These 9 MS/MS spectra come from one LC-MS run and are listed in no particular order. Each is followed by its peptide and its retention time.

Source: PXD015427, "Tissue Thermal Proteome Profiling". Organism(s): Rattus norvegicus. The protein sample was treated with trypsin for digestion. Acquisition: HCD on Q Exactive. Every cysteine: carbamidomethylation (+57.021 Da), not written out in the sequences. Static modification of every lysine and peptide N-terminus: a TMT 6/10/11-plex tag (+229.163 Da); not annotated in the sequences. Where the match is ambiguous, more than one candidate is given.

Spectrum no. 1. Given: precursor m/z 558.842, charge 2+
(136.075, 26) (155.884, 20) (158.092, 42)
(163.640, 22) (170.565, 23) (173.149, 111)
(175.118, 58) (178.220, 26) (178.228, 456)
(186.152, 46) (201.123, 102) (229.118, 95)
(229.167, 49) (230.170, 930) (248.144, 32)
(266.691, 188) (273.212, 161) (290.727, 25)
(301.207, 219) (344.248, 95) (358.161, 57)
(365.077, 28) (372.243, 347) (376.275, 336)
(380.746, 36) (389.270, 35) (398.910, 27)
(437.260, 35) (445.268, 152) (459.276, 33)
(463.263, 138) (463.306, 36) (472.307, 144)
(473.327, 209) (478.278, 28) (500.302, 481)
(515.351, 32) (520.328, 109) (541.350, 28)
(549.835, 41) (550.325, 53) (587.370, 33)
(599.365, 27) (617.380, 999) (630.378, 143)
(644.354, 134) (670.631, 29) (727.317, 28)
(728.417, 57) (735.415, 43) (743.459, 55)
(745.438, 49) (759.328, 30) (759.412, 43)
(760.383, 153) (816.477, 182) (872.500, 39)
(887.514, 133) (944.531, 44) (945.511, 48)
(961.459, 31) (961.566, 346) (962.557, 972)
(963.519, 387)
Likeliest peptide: AAQPGSK
Confidence: almost certain, 99%
Explained peaks:
ion	m/z
intact tag	230.170
a1	273.212
b1	301.207
a2	344.248
b2	372.243
y1	376.275
y2	463.306
a3	472.307
b3	500.302
y3	520.328
prec-H2O²⁺	549.835
prec-NH3²⁺	550.325
y4-H2O	599.365
y4	617.380
y5-NH3	728.417
y5	745.438
y6	816.477
Elution time: 17.8 minutes

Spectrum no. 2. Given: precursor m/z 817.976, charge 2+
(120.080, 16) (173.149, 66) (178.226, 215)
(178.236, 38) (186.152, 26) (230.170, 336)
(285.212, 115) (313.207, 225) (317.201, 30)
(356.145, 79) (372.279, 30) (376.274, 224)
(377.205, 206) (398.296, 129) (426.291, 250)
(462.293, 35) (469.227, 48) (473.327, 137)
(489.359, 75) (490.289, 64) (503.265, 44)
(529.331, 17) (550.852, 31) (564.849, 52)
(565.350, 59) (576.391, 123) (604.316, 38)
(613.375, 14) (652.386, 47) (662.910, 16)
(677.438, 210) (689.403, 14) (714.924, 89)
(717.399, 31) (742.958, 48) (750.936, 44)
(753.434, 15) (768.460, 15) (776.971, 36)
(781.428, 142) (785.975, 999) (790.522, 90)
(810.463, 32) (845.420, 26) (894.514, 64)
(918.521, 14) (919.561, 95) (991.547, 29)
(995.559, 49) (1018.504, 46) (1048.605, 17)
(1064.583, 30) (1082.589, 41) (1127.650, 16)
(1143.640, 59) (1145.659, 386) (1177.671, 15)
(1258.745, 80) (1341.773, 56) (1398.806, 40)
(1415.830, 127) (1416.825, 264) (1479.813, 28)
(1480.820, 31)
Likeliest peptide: M(+15.99)LPEEITSLK
Confidence: almost certain, 99%
Explained peaks:
ion	m/z
intact tag	230.170
internal-PEE	356.145
y1	376.274
b1	377.205
b2-CH4SO	426.291
a2	462.293
internal-LPEE	469.227
y2	489.359
b2	490.289
y3	576.391
b4-CH4SO	652.386
y4	677.438
b5-CH4SO	781.428
prec-CH4SO²⁺	785.975
y5	790.522
b5	845.420
b6-CH4SO	894.514
y6	919.561
b7-CH4SO	995.559
y7	1048.605
b8-CH4SO	1082.589
y8-H2O	1127.650
y8	1145.659
y9	1258.745
Elution time: 50.1 minutes

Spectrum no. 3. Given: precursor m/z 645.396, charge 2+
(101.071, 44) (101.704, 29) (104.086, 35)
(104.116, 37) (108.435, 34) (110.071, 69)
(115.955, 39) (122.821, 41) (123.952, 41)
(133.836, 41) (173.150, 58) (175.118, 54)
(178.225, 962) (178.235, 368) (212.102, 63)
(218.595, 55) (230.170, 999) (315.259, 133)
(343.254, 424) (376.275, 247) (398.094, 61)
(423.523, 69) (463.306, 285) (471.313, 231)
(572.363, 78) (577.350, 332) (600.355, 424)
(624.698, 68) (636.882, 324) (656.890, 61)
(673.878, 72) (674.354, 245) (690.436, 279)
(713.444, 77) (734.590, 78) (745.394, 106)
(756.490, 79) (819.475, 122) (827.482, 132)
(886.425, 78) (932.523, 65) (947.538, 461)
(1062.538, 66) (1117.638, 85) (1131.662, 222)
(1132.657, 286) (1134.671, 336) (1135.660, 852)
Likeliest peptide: IQEINSK
Confidence: almost certain, 99%
Explained peaks:
ion	m/z
immonium Q	101.071
intact tag	230.170
a1	315.259
b1	343.254
y1	376.275
y2	463.306
b2	471.313
a3	572.363
y3	577.350
b3	600.355
prec-NH3²⁺	636.882
y4	690.436
b4	713.444
y5	819.475
b5	827.482
y6	947.538
Elution time: 32.0 minutes

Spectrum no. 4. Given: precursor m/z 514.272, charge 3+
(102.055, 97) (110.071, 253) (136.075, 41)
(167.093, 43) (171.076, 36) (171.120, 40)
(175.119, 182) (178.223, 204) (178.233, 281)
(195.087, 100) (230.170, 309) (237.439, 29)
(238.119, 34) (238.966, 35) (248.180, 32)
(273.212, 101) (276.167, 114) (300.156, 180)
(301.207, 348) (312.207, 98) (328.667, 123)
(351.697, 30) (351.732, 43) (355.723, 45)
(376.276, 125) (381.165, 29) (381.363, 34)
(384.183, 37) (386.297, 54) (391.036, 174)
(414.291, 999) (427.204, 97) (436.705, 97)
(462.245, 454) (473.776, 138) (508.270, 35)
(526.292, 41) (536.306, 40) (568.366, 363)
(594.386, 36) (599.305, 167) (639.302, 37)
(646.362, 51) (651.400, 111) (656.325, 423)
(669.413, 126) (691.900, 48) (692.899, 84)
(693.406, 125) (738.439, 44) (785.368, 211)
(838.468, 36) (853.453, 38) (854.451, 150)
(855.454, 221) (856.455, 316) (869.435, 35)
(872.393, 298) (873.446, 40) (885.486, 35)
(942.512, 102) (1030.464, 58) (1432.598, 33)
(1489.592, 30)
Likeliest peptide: ALPGTSEGHWTR
Confidence: almost certain, 99%
Explained peaks:
ion	m/z
immonium E	102.055
immonium H	110.071
internal-GH-CO	167.093
y1	175.119
internal-GH	195.087
intact tag	230.170
a1	273.212
y2	276.167
y4²⁺	300.156
b1	301.207
y5²⁺	328.667
internal-GHW	381.165
y6-H2O²⁺	384.183
a2	386.297
b2	414.291
y7²⁺	436.705
y3	462.245
prec-H2O³⁺	508.270
b4	568.366
y4	599.305
y5-NH3	639.302
b5-H2O	651.400
y5	656.325
b5	669.413
b6-H2O	738.439
y6	785.368
y7	872.393
b7	885.486
b8	942.512
y9	1030.464
Elution time: 28.6 minutes

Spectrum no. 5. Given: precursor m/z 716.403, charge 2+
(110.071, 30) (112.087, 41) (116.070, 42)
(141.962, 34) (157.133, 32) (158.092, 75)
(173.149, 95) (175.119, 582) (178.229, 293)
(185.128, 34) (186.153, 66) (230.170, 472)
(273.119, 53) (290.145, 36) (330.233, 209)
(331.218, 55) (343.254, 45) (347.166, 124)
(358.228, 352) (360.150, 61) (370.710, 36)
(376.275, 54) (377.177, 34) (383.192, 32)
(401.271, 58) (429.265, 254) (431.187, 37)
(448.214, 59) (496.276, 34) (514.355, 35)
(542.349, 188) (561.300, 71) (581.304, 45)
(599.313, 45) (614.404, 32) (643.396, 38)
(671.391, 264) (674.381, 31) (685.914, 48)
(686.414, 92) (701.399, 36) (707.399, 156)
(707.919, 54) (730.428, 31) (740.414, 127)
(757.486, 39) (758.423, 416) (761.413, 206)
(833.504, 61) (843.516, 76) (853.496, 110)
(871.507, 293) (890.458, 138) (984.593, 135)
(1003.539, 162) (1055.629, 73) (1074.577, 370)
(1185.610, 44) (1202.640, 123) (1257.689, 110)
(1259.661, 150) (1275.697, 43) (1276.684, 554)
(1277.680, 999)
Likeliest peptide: QALESILASDR
Confidence: almost certain, 99%
Explained peaks:
ion	m/z
immonium R-NH3	112.087
internal-AL-CO	157.133
y1-NH3	158.092
y1	175.119
internal-AL	185.128
intact tag	230.170
y2-NH3	273.119
y2	290.145
a1	330.233
b1	358.228
y3-NH3	360.150
y3	377.177
a2	401.271
b2	429.265
y4-NH3	431.187
y4	448.214
a3	514.355
b3	542.349
y5	561.300
a4	643.396
b4	671.391
y6	674.381
prec-H2O²⁺	707.399
a5	730.428
b5-H2O	740.414
b5	758.423
y7	761.413
a6	843.516
b6-H2O	853.496
b6	871.507
y8	890.458
b7	984.593
y9	1003.539
b8	1055.629
y10	1074.577
b10	1257.689
Elution time: 48.3 minutes

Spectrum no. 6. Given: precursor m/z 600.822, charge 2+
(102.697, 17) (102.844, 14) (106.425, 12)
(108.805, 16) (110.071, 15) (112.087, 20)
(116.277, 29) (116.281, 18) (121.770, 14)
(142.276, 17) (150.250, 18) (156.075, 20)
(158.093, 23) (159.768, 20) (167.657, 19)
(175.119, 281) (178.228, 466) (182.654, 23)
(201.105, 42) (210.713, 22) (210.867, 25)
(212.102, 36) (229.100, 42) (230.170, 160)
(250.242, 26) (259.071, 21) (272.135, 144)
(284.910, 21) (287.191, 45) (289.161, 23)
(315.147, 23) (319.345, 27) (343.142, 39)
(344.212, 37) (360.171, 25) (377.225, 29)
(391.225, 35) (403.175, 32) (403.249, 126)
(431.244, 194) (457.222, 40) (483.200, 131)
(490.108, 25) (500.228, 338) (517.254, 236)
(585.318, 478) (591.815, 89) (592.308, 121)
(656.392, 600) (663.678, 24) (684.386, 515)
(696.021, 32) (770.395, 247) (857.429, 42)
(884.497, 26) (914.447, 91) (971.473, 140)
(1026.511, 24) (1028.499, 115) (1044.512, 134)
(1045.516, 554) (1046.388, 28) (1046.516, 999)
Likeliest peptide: GGSPGVPMNR
Confidence: almost certain, 99%
Explained peaks:
ion	m/z
immonium R-NH3	112.087
y1-NH3	158.093
y1	175.119
internal-PM-CO	201.105
internal-PM	229.100
intact tag	230.170
y2-NH3	272.135
b1	287.191
y2	289.161
internal-PMN	343.142
b2	344.212
y3-NH3	403.175
a3	403.249
b3	431.244
y4-NH3	500.228
y4	517.254
b5	585.318
prec-H2O²⁺	591.815
prec-NH3²⁺	592.308
a6	656.392
b6	684.386
y7	770.395
y8	857.429
y9	914.447
b9	1026.511
Elution time: 22.6 minutes

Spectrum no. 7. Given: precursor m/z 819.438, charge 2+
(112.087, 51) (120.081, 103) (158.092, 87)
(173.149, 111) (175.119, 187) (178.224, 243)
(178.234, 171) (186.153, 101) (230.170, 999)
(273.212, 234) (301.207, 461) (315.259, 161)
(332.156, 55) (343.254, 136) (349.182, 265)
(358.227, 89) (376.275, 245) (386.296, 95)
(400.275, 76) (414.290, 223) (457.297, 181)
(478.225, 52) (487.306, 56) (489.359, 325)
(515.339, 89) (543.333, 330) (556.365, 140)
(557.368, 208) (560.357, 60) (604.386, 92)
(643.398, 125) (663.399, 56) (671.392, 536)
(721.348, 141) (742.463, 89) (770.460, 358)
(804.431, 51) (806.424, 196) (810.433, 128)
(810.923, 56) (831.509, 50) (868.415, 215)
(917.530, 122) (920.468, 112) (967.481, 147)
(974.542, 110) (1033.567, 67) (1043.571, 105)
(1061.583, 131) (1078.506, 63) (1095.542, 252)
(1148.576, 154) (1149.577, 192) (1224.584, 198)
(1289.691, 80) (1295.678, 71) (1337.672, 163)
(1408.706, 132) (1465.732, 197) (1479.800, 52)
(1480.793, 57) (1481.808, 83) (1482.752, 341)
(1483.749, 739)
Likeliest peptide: ALEQVFGSVESSR
Confidence: almost certain, 99%
Explained peaks:
ion	m/z
immonium R-NH3	112.087
immonium F	120.081
y1-NH3	158.092
y1	175.119
intact tag	230.170
a1	273.212
b1	301.207
y3-NH3	332.156
y3	349.182
a2	386.296
b2	414.290
y4	478.225
a3	515.339
b3	543.333
a4	643.398
b4	671.392
y7	721.348
a5	742.463
b5	770.460
prec-H2O²⁺	810.433
prec-NH3²⁺	810.923
y8	868.415
b6	917.530
y9	967.481
b7	974.542
b8-H2O	1043.571
b8	1061.583
y10-NH3	1078.506
y10	1095.542
y11	1224.584
b10	1289.691
y12	1337.672
Likely interfering peptide: IGSGFDNIDIK, 2+, precursor 818.97. Ions: y1 376.275, b2 400.275, b3 487.306, y2 489.359, y3 604.386, b6 806.424, y5 831.509, b7 920.468, b9 1148.576
Elution time: 50.8 minutes

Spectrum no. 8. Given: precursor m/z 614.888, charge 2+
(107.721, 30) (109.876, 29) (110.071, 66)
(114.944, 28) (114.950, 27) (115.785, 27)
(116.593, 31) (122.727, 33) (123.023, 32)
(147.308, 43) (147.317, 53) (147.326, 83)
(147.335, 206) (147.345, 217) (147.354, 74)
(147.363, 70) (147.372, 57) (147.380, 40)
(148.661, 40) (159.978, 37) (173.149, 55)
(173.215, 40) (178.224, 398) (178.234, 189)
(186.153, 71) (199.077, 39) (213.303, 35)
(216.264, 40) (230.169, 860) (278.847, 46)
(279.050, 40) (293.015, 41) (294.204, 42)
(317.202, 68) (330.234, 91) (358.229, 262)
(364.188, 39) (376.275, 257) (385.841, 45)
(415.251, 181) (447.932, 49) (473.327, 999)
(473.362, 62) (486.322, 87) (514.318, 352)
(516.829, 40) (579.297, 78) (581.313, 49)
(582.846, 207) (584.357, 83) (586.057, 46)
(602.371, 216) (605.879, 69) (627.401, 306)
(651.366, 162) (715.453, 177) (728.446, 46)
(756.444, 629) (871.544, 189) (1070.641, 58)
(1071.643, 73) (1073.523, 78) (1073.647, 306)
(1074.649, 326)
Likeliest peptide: QGVLEPK
Confidence: almost certain, 99%
Explained peaks:
ion	m/z
intact tag	230.169
a1	330.234
b1	358.229
y1	376.275
b2	415.251
y2	473.327
a3	486.322
b3	514.318
y3-H2O	584.357
y3	602.371
prec-H2O²⁺	605.879
b4	627.401
y4	715.453
a5	728.446
b5	756.444
y6	871.544
Elution time: 31.9 minutes

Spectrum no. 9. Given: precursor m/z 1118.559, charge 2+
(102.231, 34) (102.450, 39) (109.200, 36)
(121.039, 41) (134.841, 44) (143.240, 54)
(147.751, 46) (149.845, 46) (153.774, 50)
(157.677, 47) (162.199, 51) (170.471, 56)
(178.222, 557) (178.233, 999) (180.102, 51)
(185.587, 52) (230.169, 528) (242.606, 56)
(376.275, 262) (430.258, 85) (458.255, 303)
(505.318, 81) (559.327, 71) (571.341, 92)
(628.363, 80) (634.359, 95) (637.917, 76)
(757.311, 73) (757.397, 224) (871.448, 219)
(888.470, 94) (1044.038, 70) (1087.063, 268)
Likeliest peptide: GGNLGENQVEEM(+15.99)VEEK
Confidence: almost certain, 99%
Explained peaks:
ion	m/z
intact tag	230.169
y1	376.275
a3	430.258
b3	458.255
y2	505.318
b4	571.341
b5	628.363
y3	634.359
b6	757.397
b7	871.448
Elution time: 36.1 minutes